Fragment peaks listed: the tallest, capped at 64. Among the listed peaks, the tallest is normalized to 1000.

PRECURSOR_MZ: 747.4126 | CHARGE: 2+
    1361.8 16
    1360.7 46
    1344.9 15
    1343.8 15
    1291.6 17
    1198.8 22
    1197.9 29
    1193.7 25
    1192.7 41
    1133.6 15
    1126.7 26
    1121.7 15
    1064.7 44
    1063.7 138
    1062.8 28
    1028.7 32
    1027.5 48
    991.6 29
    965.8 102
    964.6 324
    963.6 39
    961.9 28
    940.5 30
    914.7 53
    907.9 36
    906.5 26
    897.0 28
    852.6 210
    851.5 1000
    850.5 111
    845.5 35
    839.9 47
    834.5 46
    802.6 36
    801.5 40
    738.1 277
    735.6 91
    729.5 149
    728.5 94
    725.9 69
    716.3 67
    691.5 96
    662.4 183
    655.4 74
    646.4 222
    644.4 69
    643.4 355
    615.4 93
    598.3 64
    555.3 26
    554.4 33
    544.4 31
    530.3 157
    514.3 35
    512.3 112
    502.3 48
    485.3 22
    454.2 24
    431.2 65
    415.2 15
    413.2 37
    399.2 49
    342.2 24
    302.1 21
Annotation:
554.4,y5
655.4,y6 +T
851.5,y8 +PV
964.6,y9 +I
1063.7,y10 +V
1192.7,y11 +E
302.1,b3 +MGL
431.2,b4 +E
530.3,b5 +V
643.4,b6 +I
940.5,b9 +PVT
1027.5,b10 +S
1343.8,b13 +TTN
834.5,y8-17
413.2,b4-18
512.3,b5-18
502.3,a5
615.4,a6
644.4,b6 iso1
852.6,y8 iso1
1028.7,b10 iso1
1064.7,y10 iso1
1193.7,y11 iso1
Possible peptides:
- MGLEVIPVTSTTNK[Label:2H(4)] (near certain, 99%)
Mods: a SILAC label on K14 | Chemical formula: C64H108[2H]4N16O22S | Calculated mass: 1492.8109 Da | Precursor mass error: -0.2 ppm | Bond coverage: 8 of 13 | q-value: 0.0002 | Source protein: Pre-mRNA 3'-end-processing factor FIP1 (FIP1L1, Q6UN15) | Location: 197-210 | Neutral mass: 1492.811 Da

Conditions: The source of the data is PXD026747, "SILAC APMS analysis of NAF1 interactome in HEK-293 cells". Sample organism: Homo sapiens. SILAC (light/medium/heavy) GFP-Trap IP, SDS-PAGE, ten gel slices, in-gel trypsin digestion, nanoLC on LTQ Orbitrap Elite, CID in ion trap. The sample: strain: Flp-In T-REx 293; material: cells; time: 3 h induction. Enzyme used for proteolysis: trypsin. For these measurements the instrument was LTQ Orbitrap Elite. The fragment scans are low resolution (about ±0.5 m/z).